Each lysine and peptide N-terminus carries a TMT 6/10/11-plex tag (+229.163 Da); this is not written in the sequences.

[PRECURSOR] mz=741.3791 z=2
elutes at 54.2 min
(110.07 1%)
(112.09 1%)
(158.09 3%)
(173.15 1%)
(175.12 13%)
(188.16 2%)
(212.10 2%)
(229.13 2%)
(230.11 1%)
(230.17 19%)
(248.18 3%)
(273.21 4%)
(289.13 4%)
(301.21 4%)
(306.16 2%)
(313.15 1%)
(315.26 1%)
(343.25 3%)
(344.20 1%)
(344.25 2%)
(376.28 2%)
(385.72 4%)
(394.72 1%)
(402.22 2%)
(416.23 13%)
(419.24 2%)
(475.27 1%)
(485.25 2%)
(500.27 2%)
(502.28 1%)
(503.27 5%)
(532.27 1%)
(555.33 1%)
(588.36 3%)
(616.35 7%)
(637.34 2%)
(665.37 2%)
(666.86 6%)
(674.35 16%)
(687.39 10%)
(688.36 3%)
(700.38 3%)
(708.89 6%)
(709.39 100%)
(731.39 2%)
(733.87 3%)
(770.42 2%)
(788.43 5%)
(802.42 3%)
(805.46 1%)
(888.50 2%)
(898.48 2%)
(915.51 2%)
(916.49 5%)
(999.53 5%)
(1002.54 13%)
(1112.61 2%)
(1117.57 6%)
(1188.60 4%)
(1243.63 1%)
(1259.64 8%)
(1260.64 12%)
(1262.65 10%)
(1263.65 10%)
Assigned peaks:
* 175.12 = y1 +R
* 306.16 = y2 +M
* 419.24 = y3 +L
* 301.21 = b1 +A
* 416.23 = b2 +D
* 503.27 = b3 +S
* 616.35 = b4 +L
* 687.39 = b5 +A
* 788.43 = b6 +T
* 916.49 = b7 +Q
* 158.09 = y1-NH3
* 289.13 = y2-NH3
* 402.22 = y3-NH3
* 502.28 = y4-CH4SO
* 731.39 = y6-CH4SO
* 802.42 = y7-CH4SO
* 915.51 = y8-CH4SO
* 1002.54 = y9-CH4SO
* 1117.57 = y10-CH4SO
* 485.25 = b3-H2O
* 770.42 = b6-H2O
* 898.48 = b7-H2O
* 999.53 = b8-CH4SO
* 1112.61 = b9-CH4SO
* 273.21 = a1
* 475.27 = a3
* 588.36 = a4
* 888.50 = a7
* 709.39 = precursor-CH4SO²⁺
* 112.09 = imm(R-NH3)
* 230.17 = whole tag
ID: ADSLATQM(+15.99)LMR - 0.99
Modifications: oxidation on M8
Theoretical neutral mass: 1480.7581 Da
Error: -9.7 ppm
Backbone bonds with an ion: 10 of 10
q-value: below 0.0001
Taxon: Equus caballus
Neutral mass: 1480.744 Da

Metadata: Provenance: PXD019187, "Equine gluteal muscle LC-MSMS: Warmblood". Sample source (organism): Equus caballus. The protein sample was treated with trypsin for digestion. Tandem mass spectra were obtained on Q Exactive HF.